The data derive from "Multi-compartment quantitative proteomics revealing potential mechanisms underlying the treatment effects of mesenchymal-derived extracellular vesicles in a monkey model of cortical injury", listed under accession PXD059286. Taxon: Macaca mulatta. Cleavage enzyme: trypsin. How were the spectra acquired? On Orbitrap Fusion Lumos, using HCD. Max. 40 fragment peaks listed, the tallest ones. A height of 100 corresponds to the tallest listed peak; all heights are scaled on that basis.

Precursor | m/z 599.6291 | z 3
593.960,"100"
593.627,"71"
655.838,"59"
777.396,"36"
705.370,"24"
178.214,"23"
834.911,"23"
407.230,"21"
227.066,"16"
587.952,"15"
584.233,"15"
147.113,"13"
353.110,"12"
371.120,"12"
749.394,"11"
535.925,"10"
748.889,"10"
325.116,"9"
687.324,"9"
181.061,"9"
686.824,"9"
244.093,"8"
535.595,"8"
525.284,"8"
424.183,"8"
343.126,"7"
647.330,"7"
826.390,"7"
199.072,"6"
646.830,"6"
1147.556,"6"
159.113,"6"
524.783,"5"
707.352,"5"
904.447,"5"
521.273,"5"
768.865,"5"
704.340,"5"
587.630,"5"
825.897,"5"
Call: QDGSVDFGRKWNPYK
Estimated probability: 0.99
Close rivals: none
Precursor error: +0.7 ppm; Explained intensity: 75%; Bonds covered: 10 of 14; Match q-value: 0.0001
Ions assigned:
m/z 147.11: y1
m/z 227.07: b2-NH3
m/z 244.09: b2
m/z 371.12: b4-NH3
m/z 407.23: y3
m/z 521.27: y4
m/z 524.78: y8^2+
m/z 584.23: b6-H2O
m/z 593.63: precursor-H2O^3+
m/z 593.96: precursor-NH3^3+
m/z 646.83: y10-H2O^2+
m/z 647.33: y10-NH3^2+
m/z 655.84: y10^2+
m/z 686.82: b12-H2O^2+
m/z 687.32: b12-H2O^2+ M+1
m/z 705.37: y11^2+
m/z 707.35: y5
m/z 748.89: y12^2+
m/z 749.39: y12^2+ M+1
m/z 777.40: y13^2+
m/z 826.39: y14-NH3^2+
m/z 834.91: y14^2+